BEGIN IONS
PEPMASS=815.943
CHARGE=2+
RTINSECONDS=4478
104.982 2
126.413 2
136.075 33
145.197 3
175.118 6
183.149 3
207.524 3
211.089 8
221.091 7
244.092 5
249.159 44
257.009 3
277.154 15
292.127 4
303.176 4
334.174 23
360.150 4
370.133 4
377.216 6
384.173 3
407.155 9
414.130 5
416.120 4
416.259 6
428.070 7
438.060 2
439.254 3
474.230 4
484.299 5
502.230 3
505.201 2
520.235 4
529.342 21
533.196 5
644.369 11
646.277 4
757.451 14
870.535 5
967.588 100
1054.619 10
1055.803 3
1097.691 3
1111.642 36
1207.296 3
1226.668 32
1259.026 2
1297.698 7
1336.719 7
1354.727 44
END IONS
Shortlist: {"LYGADGSPLLDLLQR": 0.99}
PTMs: none
Matched intensity: 85%
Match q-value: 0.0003
Source protein: Nicotinate phosphoribosyltransferase (LOC116290418, A0A6P8HA28)
Location: 421-435
Order taken from the database: L1-Y2
Ion assignments: 136.075 [Y immonium], 175.118 [y1], 221.091 [int. YG], 244.092 [int. GAD], 249.159 [a2], 277.154 [b2], 292.127 [int. YGA], 303.176 [y2], 334.174 [b3], 407.155 [int. YGAD], 416.259 [y3], 439.254 [int. PLLD], 484.299 [y8²⁺], 502.230 [b5-H2O], 520.235 [b5], 529.342 [y4], 644.369 [y5], 646.277 [b7-H2O], 757.451 [y6], 870.535 [y7], 967.588 [y8], 1054.619 [y9], 1111.642 [y10], 1226.668 [y11], 1297.698 [y12], 1336.719 [y13-H2O], 1354.727 [y13]

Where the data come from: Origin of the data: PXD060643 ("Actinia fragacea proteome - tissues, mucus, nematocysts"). Sample source (organism): Actinia fragacea. The digestion used trypsin. Instrument | Q Exactive HF.